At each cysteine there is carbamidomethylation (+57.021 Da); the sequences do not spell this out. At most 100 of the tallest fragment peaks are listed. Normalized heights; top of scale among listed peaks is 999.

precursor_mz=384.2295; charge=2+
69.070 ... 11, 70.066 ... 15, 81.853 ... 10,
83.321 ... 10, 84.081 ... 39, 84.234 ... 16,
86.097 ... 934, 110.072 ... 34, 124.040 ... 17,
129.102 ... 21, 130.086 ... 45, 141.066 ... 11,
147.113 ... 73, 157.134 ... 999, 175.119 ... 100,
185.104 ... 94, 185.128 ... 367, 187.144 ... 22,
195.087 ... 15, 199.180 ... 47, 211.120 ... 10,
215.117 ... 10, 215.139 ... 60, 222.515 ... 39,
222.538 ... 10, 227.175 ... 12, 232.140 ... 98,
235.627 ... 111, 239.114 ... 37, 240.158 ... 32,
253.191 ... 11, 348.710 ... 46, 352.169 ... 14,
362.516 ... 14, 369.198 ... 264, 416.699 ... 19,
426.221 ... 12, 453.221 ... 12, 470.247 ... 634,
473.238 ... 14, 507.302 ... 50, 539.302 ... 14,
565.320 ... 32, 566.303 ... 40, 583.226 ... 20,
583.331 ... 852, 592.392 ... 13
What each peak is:
- y1 +R, 175.12
- y2 +G, 232.14
- y3 +H, 369.20
- y4 +T, 470.25
- y4++, 235.63
- y5 +I, 583.33
- y6++ +I, 348.71
- b2 +AI, 185.13
- y2-NH3, 215.12
- y3-NH3, 352.17
- y4-NH3, 453.22
- y5-H2O, 565.32
- y5-NH3, 566.30
- a2, 157.13
- internal-IT-CO, 187.14
- internal-HG, 195.09
- internal-II-CO, 199.18
- internal-TH-CO, 211.12
- internal-IT, 215.14
- internal-II, 227.18
- internal-TH, 239.11
- immonium L/I, 86.10
- immonium H, 110.07
Putative IDs:
#1 AIITHGR 0.99
Elemental formula: C33H58N12O9
Calculated mass: 766.4450 Da
Precursor mass error: -0.7 ppm
Backbone bonds with an ion: 6 of 6
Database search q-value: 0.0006
Cleavage: one end was not made by the enzyme
Order not fixed by the main ion series: none

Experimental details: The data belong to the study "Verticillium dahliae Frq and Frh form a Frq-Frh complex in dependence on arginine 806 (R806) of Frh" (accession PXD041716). The analysed material came from Verticillium dahliae JR2. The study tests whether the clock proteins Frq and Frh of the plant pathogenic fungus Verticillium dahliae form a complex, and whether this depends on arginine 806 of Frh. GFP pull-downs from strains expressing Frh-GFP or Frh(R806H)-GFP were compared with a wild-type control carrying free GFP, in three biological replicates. Sample conditions: strain: JR2; material: mycelium; medium: simulated xylem medium; time: 2 days; extract: GFP pull-down eluate. Protease for the digest: trypsin. Data were collected on Q Exactive HF. Peaks come from MaxQuant's processed lists, in which most multiply charged fragments are given as 1+.